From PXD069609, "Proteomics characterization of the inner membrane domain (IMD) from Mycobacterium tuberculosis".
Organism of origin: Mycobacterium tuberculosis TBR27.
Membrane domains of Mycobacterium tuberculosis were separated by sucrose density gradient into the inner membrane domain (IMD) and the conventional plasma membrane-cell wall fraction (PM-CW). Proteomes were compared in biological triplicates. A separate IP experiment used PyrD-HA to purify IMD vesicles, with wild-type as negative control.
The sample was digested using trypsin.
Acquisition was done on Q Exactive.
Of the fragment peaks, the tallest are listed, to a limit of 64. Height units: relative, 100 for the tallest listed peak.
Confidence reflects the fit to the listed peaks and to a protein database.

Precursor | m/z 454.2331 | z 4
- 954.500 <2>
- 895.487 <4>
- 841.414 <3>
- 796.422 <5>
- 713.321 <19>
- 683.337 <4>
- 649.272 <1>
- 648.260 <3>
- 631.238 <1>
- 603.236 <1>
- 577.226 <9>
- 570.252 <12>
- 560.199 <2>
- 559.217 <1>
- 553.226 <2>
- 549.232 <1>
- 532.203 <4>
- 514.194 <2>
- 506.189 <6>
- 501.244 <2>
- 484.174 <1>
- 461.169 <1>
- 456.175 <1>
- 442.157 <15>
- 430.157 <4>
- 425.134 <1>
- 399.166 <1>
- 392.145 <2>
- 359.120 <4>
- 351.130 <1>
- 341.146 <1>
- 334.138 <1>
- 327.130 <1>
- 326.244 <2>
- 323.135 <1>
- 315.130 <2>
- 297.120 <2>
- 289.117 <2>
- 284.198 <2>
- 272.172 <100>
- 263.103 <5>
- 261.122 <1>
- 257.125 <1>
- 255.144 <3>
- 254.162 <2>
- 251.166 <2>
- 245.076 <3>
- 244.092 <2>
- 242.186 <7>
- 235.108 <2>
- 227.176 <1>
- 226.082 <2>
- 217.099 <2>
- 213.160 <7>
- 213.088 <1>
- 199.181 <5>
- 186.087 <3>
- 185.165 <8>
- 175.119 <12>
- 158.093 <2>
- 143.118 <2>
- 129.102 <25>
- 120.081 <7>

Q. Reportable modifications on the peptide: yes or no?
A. No modifications to list.

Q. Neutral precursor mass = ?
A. 1812.903 Da. Working: subtract the proton mass 1.00728 from the m/z, then multiply by 4.

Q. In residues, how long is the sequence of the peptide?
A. Residues: 16.

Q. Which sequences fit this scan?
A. FDENAAVIIKPDNDPR
Confidence in the match: 99%
Alternatives: nothing close

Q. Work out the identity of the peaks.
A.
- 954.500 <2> y8
- 895.487 <4> unassigned
- 841.414 <3> y7
- 796.422 <5> unassigned
- 713.321 <19> y6
- 683.337 <4> unassigned
- 649.272 <1> b6+i
- 648.260 <3> b6
- 631.238 <1> b6-NH3
- 603.236 <1> unassigned
- 577.226 <9> b5
- 570.252 <12> unassigned
- 560.199 <2> b5-NH3
- 559.217 <1> b5-H2O
- 553.226 <2> unassigned
- 549.232 <1> a5
- 532.203 <4> unassigned
- 514.194 <2> unassigned
- 506.189 <6> b4
- 501.244 <2> y4
- 484.174 <1> unassigned
- 461.169 <1> unassigned
- 456.175 <1> unassigned
- 442.157 <15> internal-PDND
- 430.157 <4> internal-DENA
- 425.134 <1> unassigned
- 399.166 <1> unassigned
- 392.145 <2> b3
- 359.120 <4> internal-DEN
- 351.130 <1> unassigned
- 341.146 <1> unassigned
- 334.138 <1> unassigned
- 327.130 <1> internal-PDN
- 326.244 <2> internal-VII
- 323.135 <1> unassigned
- 315.130 <2> internal-ENA
- 297.120 <2> internal-ENA-H2O
- 289.117 <2> unassigned
- 284.198 <2> internal-AVI
- 272.172 <100> y2
- 263.103 <5> b2
- 261.122 <1> unassigned
- 257.125 <1> internal-NAA
- 255.144 <3> y2-NH3
- 254.162 <2> y2-H2O
- 251.166 <2> unassigned
- 245.076 <3> internal-DE
- 244.092 <2> internal-EN
- 242.186 <7> internal-IK
- 235.108 <2> a2
- 227.176 <1> internal-II
- 226.082 <2> internal-EN-H2O
- 217.099 <2> unassigned
- 213.160 <7> internal-VI
- 213.088 <1> internal-PD
- 199.181 <5> internal-II-CO
- 186.087 <3> internal-NA
- 185.165 <8> internal-VI-CO
- 175.119 <12> y1
- 158.093 <2> y1-NH3
- 143.118 <2> unassigned
- 129.102 <25> unassigned
- 120.081 <7> immonium F

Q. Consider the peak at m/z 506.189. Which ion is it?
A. Assignment for m/z 506.189: b4, i.e. the first 4 residues (FDEN), charge 1+.

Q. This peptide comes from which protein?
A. Large ribosomal subunit protein uL14 (rplN, P9WHD9), residues 79 to 94.

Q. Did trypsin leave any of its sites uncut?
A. Count: 0.